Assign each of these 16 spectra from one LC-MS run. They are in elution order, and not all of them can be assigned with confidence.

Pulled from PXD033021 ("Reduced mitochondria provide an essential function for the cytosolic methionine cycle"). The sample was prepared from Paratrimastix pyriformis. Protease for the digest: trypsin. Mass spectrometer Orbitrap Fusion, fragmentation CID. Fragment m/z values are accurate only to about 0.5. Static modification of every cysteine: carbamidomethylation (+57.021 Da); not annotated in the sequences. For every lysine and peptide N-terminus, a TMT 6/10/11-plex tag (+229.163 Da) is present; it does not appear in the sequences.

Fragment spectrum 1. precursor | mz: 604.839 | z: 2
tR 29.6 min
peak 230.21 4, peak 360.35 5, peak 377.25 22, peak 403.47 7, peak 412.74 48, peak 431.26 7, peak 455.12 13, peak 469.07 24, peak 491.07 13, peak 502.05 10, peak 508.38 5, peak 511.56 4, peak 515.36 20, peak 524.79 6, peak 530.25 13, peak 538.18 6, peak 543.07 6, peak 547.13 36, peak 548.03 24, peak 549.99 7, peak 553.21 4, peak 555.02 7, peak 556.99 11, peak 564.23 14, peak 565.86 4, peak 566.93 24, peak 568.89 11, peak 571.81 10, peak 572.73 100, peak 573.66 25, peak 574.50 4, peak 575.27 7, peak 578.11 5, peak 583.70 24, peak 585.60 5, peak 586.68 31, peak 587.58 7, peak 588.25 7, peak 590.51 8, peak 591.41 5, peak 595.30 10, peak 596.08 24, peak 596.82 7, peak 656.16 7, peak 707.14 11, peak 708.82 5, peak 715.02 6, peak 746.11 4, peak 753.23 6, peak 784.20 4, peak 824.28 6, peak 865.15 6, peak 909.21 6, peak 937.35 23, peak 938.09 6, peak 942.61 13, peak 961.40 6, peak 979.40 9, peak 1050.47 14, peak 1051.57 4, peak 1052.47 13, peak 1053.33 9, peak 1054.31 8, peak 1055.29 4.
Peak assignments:
* 707.14 = y6
* 865.15 = y8
* 431.26 = b3
* 502.05 = b4
* 753.23 = b6
* 377.25 = b6^2
* 824.28 = b7
* 412.74 = b7^2
* 937.35 = b8
* 469.07 = b8^2
* 553.21 = y5-NH3
First choice: GGSAHNAIPR (confidence 0.95)

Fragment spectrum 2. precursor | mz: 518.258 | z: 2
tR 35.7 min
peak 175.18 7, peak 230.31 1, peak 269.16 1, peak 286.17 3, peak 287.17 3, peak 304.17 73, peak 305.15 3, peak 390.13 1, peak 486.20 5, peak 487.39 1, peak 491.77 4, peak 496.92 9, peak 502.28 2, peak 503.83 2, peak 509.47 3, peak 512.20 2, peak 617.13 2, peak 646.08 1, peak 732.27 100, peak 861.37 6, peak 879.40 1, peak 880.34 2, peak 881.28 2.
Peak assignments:
* 175.18 = y1
* 304.17 = y2
* 390.13 = b1
* 617.13 = b4
* 732.27 = b5
* 861.37 = b6
* 486.20 = b3-H2O
* 509.47 = parent-H2O^2
* 487.39 = b3-H2O isotope
First choice: CGGIDER (confidence 0.98)

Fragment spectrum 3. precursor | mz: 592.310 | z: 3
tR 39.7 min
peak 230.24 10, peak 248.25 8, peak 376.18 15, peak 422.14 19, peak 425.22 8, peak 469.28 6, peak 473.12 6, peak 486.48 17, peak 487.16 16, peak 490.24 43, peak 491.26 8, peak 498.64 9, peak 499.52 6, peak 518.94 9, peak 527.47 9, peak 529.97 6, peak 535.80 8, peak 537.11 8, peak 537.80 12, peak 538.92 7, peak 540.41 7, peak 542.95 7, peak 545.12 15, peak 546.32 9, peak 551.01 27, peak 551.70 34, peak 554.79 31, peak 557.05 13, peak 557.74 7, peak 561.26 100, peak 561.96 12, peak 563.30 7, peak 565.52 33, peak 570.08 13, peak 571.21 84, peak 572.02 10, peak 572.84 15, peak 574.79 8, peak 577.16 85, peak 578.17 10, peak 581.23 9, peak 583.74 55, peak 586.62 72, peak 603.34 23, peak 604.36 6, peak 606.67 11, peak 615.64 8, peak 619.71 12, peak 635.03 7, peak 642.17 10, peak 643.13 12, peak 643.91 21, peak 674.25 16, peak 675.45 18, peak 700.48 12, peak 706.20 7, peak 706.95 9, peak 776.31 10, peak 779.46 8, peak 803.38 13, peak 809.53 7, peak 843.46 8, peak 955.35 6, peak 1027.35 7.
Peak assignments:
* 376.18 = y1
* 490.24 = y2
* 603.34 = y3
* 674.25 = y4
* 803.38 = y5
* 706.20 = b4
* 843.46 = b5
* 422.14 = b5^2
* 551.70 = b7^2
* 643.13 = b9^2
* 955.35 = b6-NH3
* 487.16 = b2-H2O or b6^2
* 700.48 = b10^2 or y10-H2O^2
* 491.26 = y2 isotope
* 604.36 = y3 isotope
First choice: QM[Oxidation]NSHEEALNK (confidence 0.99)

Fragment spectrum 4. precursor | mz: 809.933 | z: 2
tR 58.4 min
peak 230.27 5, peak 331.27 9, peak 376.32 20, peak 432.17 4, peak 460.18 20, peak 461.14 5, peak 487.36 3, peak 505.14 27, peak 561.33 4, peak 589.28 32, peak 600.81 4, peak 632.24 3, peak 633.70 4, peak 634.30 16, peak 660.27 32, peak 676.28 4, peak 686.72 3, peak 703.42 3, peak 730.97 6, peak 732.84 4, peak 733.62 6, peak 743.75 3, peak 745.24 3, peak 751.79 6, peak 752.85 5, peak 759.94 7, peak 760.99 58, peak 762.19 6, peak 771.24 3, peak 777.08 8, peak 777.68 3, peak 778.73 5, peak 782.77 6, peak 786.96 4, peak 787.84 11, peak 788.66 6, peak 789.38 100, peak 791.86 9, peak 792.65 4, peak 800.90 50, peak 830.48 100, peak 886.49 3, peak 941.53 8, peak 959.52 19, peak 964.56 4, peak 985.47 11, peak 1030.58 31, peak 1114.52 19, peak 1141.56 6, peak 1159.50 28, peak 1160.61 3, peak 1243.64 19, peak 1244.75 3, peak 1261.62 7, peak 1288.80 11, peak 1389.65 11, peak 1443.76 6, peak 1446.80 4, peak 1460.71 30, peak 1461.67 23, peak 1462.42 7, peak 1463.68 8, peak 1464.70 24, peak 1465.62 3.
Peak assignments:
* 376.32 = y1
* 505.14 = y2
* 634.30 = y3
* 830.48 = y5
* 959.52 = y6
* 1030.58 = y7
* 1159.50 = y8
* 1288.80 = y9
* 331.27 = b1
* 460.18 = b2
* 589.28 = b3
* 660.27 = b4
* 789.38 = b5
* 886.49 = b6
* 985.47 = b7
* 1114.52 = b8
* 1243.64 = b9
* 487.36 = y2-H2O
* 941.53 = y6-H2O
* 1141.56 = y8-H2O
* 432.17 = a2
* 561.33 = a3
* 632.24 = a4
* 800.90 = parent-H2O^2
* 461.14 = b2 isotope
* 1160.61 = y8 isotope
* 1244.75 = b9 isotope
First choice: TEEAEPVEEK (confidence 0.99)

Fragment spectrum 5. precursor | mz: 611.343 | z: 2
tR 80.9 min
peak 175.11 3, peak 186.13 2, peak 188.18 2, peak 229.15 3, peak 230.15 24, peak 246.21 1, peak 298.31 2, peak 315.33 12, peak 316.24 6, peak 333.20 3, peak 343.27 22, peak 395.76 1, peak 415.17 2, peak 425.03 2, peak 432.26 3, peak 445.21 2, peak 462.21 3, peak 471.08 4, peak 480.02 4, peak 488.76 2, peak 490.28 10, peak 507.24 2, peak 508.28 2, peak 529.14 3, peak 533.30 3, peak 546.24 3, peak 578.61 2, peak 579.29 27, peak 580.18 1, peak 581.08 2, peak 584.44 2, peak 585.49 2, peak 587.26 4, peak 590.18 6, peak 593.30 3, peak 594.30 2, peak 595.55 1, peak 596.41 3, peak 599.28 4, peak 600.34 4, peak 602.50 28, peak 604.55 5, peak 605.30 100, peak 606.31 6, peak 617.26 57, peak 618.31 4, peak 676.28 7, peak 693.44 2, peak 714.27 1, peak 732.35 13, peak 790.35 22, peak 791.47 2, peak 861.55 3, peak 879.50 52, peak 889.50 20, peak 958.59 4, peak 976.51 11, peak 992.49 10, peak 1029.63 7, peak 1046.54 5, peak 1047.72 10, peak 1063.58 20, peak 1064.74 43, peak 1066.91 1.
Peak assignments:
* 175.11 = y1
* 333.20 = y3
* 432.26 = y4
* 546.24 = y5
* 617.26 = y6
* 732.35 = y7
* 879.50 = y8
* 343.27 = b1
* 490.28 = b2
* 605.30 = b3
* 676.28 = b4
* 790.35 = b5
* 889.50 = b6
* 976.51 = b7
* 1047.72 = b8
* 229.15 = y2-NH3
* 415.17 = y4-NH3
* 599.28 = y6-H2O
* 587.26 = b3-H2O
* 958.59 = b7-H2O
* 1029.63 = b8-H2O
* 315.33 = a1
* 462.21 = a2
* 602.50 = parent-H2O^2
* 606.31 = b3 isotope
* 618.31 = y6 isotope
* 791.47 = b5 isotope
First choice: IFDANVSAR (confidence 0.99)

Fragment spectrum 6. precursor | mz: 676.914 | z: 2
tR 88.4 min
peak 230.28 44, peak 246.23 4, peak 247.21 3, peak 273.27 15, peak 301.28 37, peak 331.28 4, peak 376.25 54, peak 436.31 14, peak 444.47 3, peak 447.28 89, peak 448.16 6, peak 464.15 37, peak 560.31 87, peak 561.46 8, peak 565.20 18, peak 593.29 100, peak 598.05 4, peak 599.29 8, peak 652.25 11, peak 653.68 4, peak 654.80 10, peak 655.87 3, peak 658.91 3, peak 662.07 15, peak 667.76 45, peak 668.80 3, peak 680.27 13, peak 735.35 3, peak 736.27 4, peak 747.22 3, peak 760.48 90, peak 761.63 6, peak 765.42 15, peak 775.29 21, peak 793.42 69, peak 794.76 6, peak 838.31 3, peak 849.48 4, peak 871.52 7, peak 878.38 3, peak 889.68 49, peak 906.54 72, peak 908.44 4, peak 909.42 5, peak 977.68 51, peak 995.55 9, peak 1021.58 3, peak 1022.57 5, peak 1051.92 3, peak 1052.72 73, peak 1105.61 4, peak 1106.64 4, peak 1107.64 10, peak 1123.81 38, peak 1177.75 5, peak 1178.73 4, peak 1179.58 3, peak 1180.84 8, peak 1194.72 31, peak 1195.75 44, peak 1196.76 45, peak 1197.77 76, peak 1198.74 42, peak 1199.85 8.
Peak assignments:
* 376.25 = y1
* 447.28 = y2
* 560.31 = y3
* 760.48 = y5
* 889.68 = y6
* 1052.72 = y7
* 301.28 = b1
* 464.15 = b2
* 593.29 = b3
* 680.27 = b4
* 793.42 = b5
* 906.54 = b6
* 977.68 = b7
* 871.52 = y6-H2O
* 775.29 = b5-H2O
* 273.27 = a1
* 436.31 = a2
* 565.20 = a3
* 652.25 = a4
* 765.42 = a5
* 667.76 = parent-H2O^2
* 448.16 = y2 isotope
* 561.46 = y3 isotope
* 761.63 = y5 isotope
First choice: AYESIIAK (confidence 0.99)

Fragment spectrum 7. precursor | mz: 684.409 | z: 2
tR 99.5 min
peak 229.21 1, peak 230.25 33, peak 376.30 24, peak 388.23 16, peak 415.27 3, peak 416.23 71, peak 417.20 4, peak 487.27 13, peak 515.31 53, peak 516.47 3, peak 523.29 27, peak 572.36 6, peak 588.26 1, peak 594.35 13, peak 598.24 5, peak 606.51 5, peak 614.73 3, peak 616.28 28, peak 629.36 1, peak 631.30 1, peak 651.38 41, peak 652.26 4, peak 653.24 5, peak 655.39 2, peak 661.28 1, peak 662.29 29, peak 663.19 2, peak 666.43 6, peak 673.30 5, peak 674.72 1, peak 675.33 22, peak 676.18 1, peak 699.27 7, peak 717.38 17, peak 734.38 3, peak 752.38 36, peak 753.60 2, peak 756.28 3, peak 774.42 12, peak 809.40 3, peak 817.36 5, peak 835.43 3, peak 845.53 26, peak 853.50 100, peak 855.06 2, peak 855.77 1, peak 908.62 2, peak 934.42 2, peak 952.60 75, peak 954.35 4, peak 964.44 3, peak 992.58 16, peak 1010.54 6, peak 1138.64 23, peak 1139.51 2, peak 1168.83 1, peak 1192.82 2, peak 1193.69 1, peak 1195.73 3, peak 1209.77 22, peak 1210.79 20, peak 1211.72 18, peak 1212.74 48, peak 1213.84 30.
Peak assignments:
* 376.30 = y1
* 523.29 = y2
* 594.35 = y3
* 651.38 = y4
* 752.38 = y5
* 853.50 = y6
* 952.60 = y7
* 416.23 = b1
* 515.31 = b2
* 616.28 = b3
* 717.38 = b4
* 774.42 = b5
* 845.53 = b6
* 992.58 = b7
* 734.38 = y5-H2O
* 835.43 = y6-H2O
* 598.24 = b3-H2O
* 699.27 = b4-H2O
* 756.28 = b5-H2O
* 388.23 = a1
* 487.27 = a2
* 964.44 = a7
* 675.33 = parent-H2O^2
* 417.20 = b1 isotope
* 516.47 = b2 isotope
* 652.26 = y4 isotope
First choice: WVTTGAFK (confidence 0.99)

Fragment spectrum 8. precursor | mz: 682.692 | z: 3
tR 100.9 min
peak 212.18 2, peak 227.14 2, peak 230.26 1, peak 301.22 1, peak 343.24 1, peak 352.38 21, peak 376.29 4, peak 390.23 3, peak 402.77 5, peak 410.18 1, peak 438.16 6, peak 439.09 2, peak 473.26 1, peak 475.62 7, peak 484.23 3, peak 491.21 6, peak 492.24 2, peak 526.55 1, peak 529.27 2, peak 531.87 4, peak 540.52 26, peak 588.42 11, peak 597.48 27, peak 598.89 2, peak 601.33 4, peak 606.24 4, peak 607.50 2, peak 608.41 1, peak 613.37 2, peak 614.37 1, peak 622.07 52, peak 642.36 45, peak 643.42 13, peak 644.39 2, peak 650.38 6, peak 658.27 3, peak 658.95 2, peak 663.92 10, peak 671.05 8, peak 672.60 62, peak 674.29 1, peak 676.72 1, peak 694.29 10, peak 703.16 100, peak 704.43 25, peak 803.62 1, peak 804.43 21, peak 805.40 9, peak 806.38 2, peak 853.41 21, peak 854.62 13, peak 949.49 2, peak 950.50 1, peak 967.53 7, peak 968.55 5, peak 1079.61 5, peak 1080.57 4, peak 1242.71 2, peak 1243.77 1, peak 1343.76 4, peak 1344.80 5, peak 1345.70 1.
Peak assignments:
* 376.29 = y1
* 491.21 = y2
* 606.24 = y3
* 352.38 = y4^2
* 804.43 = y5
* 402.77 = y5^2
* 967.53 = y6
* 484.23 = y6^2
* 597.48 = y8^2
* 642.36 = b4
* 853.41 = b6
* 1079.61 = b8
* 540.52 = b8^2
* 622.07 = b9^2
* 1343.76 = b10
* 672.60 = b10^2
* 588.42 = y8-H2O^2 or y3-H2O
* 694.29 = y10-NH3^2 or y10-H2O^2
* 703.16 = y4 or y10^2
* 492.24 = y2 isotope
* 643.42 = b4 isotope
* 805.40 = y5 isotope
* 968.55 = y6 isotope
* 1080.57 = b8 isotope
First choice: APMIPNPEYTPDDK (confidence 0.99)

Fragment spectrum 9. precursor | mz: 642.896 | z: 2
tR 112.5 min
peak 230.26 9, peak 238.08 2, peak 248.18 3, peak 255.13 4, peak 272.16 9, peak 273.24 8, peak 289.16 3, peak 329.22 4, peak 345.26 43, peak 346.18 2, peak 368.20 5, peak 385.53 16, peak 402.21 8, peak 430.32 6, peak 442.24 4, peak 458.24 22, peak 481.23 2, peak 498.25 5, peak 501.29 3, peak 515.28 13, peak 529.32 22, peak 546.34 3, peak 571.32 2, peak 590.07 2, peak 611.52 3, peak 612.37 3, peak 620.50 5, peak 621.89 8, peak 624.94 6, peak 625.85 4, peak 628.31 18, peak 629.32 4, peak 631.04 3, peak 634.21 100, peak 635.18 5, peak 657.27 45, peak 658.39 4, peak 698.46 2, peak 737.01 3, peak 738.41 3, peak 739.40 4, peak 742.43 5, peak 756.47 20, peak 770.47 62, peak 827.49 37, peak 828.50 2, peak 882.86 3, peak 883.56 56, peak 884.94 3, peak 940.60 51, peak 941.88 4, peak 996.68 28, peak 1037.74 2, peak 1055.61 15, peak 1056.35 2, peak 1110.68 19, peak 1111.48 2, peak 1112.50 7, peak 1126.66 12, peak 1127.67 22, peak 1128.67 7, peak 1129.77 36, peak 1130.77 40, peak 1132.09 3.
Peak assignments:
* 289.16 = y2
* 402.21 = y3
* 515.28 = y4
* 628.31 = y5
* 756.47 = y6
* 827.49 = y7
* 940.60 = y8
* 345.26 = b1
* 458.24 = b2
* 529.32 = b3
* 657.27 = b4
* 770.47 = b5
* 883.56 = b6
* 996.68 = b7
* 1110.68 = b8
* 272.16 = y2-NH3
* 498.25 = y4-NH3
* 739.40 = y6-NH3
* 430.32 = a2
* 501.29 = a3
* 742.43 = a5
* 634.21 = parent-H2O^2
* 629.32 = y5 isotope
* 658.39 = b4 isotope
* 828.50 = y7 isotope
First choice: DLAQILINR (confidence 0.99)

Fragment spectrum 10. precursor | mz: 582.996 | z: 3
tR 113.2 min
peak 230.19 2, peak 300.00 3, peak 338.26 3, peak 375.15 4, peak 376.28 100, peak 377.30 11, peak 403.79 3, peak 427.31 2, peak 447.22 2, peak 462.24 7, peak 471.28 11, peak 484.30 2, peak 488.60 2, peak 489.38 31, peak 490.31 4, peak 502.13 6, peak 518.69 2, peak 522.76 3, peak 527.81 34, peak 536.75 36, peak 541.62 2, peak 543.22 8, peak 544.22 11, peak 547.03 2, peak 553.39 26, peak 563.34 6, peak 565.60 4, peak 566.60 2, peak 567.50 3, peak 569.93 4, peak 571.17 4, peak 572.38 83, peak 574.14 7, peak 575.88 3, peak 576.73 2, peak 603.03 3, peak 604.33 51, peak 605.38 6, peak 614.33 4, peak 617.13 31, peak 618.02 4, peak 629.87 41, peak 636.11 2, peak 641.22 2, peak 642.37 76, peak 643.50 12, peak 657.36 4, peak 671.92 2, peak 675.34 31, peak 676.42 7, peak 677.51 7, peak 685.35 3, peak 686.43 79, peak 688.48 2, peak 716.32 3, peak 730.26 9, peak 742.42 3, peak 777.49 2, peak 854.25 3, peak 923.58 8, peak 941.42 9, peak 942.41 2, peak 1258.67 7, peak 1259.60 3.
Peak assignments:
* 376.28 = y1
* 489.38 = y2
* 604.33 = y3
* 675.34 = y4
* 338.26 = y4^2
* 403.79 = y5^2
* 447.22 = y6^2
* 553.39 = y8^2
* 603.03 = y9^2
* 543.22 = b3
* 642.37 = b4
* 941.42 = b7
* 536.75 = b8^2
* 572.38 = b9^2
* 1258.67 = b10
* 629.87 = b10^2
* 686.43 = b11^2
* 657.36 = y4-H2O
* 544.22 = y8-H2O^2
* 462.24 = b7-H2O^2
* 527.81 = b8-H2O^2
* 563.34 = b9-H2O^2
* 614.33 = a4
* 471.28 = b7^2 or y2-H2O
* 377.30 = y1 isotope
* 490.31 = y2 isotope
* 605.38 = y3 isotope
* 643.50 = b4 isotope
* 676.42 = y4 isotope
* 942.41 = b7 isotope
* 1259.60 = b10 isotope
First choice: DVVVPDSMADLK (confidence 0.99)

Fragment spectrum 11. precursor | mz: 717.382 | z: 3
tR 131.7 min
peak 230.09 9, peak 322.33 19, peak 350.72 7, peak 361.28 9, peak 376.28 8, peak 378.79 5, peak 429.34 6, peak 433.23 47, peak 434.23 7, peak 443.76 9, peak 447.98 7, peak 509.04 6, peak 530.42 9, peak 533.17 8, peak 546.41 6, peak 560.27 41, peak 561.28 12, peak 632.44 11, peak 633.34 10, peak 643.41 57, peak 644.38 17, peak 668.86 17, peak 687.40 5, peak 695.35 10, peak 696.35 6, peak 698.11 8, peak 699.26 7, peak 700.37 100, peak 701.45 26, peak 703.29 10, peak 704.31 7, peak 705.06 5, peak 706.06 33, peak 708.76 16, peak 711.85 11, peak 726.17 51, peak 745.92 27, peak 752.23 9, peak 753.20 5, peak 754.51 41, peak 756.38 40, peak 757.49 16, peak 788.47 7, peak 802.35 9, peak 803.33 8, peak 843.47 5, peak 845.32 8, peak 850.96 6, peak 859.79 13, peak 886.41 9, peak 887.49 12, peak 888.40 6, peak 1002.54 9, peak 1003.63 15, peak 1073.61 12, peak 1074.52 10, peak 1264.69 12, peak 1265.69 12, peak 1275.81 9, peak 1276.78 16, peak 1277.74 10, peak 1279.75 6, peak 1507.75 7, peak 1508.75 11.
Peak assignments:
* 376.28 = y1
* 433.23 = y2
* 546.41 = y3
* 643.41 = y4
* 322.33 = y4^2
* 700.37 = y5
* 350.72 = y5^2
* 886.41 = y6
* 443.76 = y6^2
* 698.11 = y10^2
* 429.34 = b3
* 560.27 = b4
* 756.38 = b6
* 378.79 = b6^2
* 843.47 = b7
* 1264.69 = b10
* 726.17 = b11^2
* 1507.75 = b12
* 754.51 = b12^2
* 859.79 = b14^2
* 434.23 = y2 isotope
* 561.28 = b4 isotope
* 644.38 = y4 isotope
* 701.45 = y5 isotope
* 757.49 = b6 isotope
* 1265.69 = b10 isotope
First choice: AAGMPVSCFNWGPLGK (confidence 0.99)

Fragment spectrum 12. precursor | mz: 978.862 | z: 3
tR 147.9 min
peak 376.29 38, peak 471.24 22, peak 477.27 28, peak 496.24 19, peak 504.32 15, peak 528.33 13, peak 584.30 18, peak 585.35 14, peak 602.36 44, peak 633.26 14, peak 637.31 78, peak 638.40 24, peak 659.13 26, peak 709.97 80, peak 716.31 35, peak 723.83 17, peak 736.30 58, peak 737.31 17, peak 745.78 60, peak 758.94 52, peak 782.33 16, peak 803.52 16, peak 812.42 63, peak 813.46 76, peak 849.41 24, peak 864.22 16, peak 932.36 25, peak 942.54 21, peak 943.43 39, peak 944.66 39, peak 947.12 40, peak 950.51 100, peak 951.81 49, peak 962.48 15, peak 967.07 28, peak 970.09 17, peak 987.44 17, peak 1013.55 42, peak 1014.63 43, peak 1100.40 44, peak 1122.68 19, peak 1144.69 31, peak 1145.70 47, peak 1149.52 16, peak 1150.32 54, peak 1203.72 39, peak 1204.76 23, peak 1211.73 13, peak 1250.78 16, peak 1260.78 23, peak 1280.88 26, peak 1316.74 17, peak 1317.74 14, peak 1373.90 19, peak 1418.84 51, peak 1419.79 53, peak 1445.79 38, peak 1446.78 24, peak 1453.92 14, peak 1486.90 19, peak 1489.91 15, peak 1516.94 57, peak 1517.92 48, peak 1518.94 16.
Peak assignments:
* 376.29 = y1
* 477.27 = y2
* 637.31 = y3
* 736.30 = y4
* 849.41 = y5
* 962.48 = y6
* 1122.68 = y7
* 1250.78 = y8
* 1418.84 = y10
* 709.97 = y10^2
* 1489.91 = y11
* 745.78 = y11^2
* 944.66 = y15^2
* 716.31 = b5
* 803.52 = b6
* 950.51 = b7
* 1203.72 = b10
* 1316.74 = b11
* 659.13 = b11^2
* 1445.79 = b12
* 723.83 = b12^2
* 1516.94 = b13
* 758.94 = b13^2
* 987.44 = b17^2
* 1100.40 = b19^2
* 1149.52 = b20^2
* 932.36 = b7-H2O
* 504.32 = a3
* 638.40 = y3 isotope
* 737.31 = y4 isotope
* 1204.76 = b10 isotope
* 1419.79 = y10 isotope
* 1446.78 = b12 isotope
* 1517.92 = b13 isotope
First choice: AACAISFPGVIEAPAQCLIVCTK (confidence 0.99)

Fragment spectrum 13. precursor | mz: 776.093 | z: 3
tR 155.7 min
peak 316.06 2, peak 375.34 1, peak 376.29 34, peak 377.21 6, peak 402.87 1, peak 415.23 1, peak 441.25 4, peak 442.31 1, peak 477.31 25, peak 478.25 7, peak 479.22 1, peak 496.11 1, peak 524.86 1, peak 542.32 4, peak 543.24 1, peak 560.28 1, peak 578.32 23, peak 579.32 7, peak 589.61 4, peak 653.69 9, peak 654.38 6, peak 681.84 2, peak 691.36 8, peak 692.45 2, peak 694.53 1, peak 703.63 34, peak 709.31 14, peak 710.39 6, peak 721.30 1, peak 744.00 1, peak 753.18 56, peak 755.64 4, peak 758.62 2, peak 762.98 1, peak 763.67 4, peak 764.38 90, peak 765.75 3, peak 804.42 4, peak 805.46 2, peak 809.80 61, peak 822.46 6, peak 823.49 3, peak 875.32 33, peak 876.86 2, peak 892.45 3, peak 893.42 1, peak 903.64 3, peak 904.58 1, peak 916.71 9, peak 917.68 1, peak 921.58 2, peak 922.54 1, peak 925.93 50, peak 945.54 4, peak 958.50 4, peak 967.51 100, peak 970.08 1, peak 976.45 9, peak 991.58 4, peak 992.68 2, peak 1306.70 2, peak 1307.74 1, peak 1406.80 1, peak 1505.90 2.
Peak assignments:
* 376.29 = y1
* 477.31 = y2
* 578.32 = y3
* 709.31 = y4
* 822.46 = y5
* 921.58 = y6
* 377.21 = b1
* 892.45 = b6
* 991.58 = b7
* 653.69 = b10^2
* 703.63 = b11^2
* 753.18 = b12^2
* 809.80 = b13^2
* 875.32 = b14^2
* 925.93 = b15^2
* 976.45 = b16^2
* 691.36 = y4-H2O
* 804.42 = y5-H2O
* 903.64 = y6-H2O
* 916.71 = b15-H2O^2
* 579.32 = y3 isotope
* 710.39 = y4 isotope
* 805.46 = y5-H2O isotope
* 823.49 = y5 isotope
* 893.42 = b6 isotope
* 904.58 = y6-H2O isotope
* 922.54 = y6 isotope
* 992.68 = b7 isotope
First choice: FESGIEVGEEVVLMTTK (confidence 0.99)

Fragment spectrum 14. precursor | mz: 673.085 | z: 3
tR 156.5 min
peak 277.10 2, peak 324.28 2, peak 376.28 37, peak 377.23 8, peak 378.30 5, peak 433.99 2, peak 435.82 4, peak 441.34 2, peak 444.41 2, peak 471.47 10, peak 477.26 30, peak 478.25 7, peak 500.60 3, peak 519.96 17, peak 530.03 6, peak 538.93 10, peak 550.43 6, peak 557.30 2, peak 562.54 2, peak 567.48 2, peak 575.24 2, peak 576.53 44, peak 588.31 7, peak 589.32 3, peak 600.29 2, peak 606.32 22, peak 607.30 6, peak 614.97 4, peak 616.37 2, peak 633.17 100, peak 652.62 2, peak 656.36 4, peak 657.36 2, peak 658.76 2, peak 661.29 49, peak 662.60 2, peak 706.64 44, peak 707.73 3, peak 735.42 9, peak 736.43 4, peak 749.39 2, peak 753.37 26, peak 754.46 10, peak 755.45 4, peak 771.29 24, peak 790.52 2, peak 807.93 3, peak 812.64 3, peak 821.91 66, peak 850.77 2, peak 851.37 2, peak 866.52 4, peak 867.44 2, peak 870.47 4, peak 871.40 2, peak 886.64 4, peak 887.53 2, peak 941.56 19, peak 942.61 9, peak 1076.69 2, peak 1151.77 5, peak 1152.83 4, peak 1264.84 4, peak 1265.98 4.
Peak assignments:
* 376.28 = y1
* 477.26 = y2
* 606.32 = y3
* 753.37 = y4
* 866.52 = y5
* 1076.69 = y7
* 538.93 = y7^2
* 444.41 = b2
* 557.30 = b3
* 656.36 = b4
* 870.47 = b6
* 941.56 = b7
* 471.47 = b7^2
* 519.96 = b8^2
* 1151.77 = b9
* 576.53 = b9^2
* 1264.84 = b10
* 633.17 = b10^2
* 706.64 = b11^2
* 771.29 = b12^2
* 821.91 = b13^2
* 588.31 = y3-H2O
* 735.42 = y4-H2O
* 567.48 = b9-H2O^2
* 377.23 = y1 isotope
* 478.25 = y2 isotope
* 607.30 = y3 isotope
* 657.36 = b4 isotope
* 754.46 = y4 isotope
* 867.44 = y5 isotope
* 871.40 = b6 isotope
* 942.61 = b7 isotope
* 1152.83 = b9 isotope
First choice: TLIVVDAPLLFETK (confidence 0.99)

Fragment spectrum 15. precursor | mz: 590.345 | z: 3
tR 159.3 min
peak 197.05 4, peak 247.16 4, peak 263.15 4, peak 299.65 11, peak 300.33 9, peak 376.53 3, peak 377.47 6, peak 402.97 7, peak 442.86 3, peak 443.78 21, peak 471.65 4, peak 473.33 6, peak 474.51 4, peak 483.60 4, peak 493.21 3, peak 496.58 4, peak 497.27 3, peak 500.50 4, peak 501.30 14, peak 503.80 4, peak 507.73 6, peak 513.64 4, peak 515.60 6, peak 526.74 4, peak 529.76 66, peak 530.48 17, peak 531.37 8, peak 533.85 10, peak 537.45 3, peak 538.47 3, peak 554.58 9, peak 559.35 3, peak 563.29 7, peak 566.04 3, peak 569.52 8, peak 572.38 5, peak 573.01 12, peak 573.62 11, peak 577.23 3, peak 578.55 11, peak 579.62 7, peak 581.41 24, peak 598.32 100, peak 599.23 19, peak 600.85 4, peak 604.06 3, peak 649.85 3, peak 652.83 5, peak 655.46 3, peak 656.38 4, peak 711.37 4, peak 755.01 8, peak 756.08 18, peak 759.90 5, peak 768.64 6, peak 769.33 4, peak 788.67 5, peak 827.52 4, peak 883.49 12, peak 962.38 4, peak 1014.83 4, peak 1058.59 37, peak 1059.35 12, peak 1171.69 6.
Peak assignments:
* 501.30 = y4
* 598.32 = y5
* 299.65 = y5^2
* 711.37 = y6
* 883.49 = y8
* 507.73 = y9^2
* 443.78 = b6^2
* 1058.59 = b8
* 529.76 = b8^2
* 1171.69 = b9
* 581.41 = y5-NH3
* 599.23 = y5 isotope
First choice: ALLDIMDGLPVNIR (confidence 0.45); else AILDIMDGLPVNIR (confidence 0.45)

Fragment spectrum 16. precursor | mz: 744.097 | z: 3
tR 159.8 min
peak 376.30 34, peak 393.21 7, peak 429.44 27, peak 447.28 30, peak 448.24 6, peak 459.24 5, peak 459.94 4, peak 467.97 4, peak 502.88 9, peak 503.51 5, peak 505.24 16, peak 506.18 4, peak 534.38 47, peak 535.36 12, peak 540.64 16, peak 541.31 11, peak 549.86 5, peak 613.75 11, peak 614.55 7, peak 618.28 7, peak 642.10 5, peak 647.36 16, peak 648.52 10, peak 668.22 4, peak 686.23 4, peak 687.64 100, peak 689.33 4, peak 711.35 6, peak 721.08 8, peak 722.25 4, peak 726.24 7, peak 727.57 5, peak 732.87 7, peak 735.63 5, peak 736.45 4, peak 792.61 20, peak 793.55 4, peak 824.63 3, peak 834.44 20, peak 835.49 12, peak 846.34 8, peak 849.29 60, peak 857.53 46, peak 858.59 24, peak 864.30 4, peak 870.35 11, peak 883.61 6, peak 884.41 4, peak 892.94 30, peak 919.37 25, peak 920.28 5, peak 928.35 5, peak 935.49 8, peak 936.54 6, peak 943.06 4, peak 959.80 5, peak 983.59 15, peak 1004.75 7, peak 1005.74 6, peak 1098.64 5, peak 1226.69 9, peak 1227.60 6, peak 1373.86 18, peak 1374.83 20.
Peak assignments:
* 376.30 = y1
* 447.28 = y2
* 534.38 = y3
* 647.36 = y4
* 857.53 = y6
* 429.44 = y6^2
* 1004.75 = y7
* 502.88 = y7^2
* 834.44 = b5
* 935.49 = b6
* 1098.64 = b7
* 549.86 = b7^2
* 1226.69 = b8
* 613.75 = b8^2
* 687.64 = b9^2
* 792.61 = b11^2
* 849.29 = b12^2
* 892.94 = b13^2
* 448.24 = y2 isotope
* 535.36 = y3 isotope
* 835.49 = b5 isotope
* 858.59 = y6 isotope
* 936.54 = b6 isotope
* 1227.60 = b8 isotope
First choice: CFALITYQFPILSAK (confidence 0.99)